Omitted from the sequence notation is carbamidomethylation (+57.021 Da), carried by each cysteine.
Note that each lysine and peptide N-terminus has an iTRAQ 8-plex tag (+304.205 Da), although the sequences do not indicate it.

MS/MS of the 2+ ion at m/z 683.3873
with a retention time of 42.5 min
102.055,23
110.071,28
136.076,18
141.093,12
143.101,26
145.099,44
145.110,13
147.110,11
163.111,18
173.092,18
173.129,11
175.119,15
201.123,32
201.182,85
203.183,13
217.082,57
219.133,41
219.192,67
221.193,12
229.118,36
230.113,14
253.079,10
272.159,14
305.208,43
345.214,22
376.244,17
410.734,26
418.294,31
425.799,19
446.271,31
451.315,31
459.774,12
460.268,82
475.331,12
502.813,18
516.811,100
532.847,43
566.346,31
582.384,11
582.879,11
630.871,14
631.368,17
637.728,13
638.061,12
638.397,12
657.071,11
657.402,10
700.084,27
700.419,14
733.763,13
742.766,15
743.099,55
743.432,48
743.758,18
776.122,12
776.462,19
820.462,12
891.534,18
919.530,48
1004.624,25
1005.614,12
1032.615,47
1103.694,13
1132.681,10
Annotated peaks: 516.811: b6^2; 460.268: b5^2; 217.082: y2-18; 919.530: b5; 1032.615: b6; 566.346: b7^2; 418.294: b1; 410.734: b4^2; 1004.624: a6; 102.055: E immonium; 891.534: a5; 631.368: b8^2 isotope; 630.871: b8^2; 820.462: b4
Likeliest peptide: IRDMVIVES
Certainty: probable, 95%
Mods: only the fixed ones; Formula: C52[13C]7H104N15[15N]O18S; Bonds covered: 6 of 8; Cleavage: one end was not made by the enzyme

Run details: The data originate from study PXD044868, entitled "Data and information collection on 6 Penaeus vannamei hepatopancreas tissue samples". The material is from Penaeus vannamei. Sample conditions: material: hepatopancreas; treatment: white spot syndrome virus infection; time: 12 h post infection. Proteolysis: trypsin. Instrument: Q Exactive HF.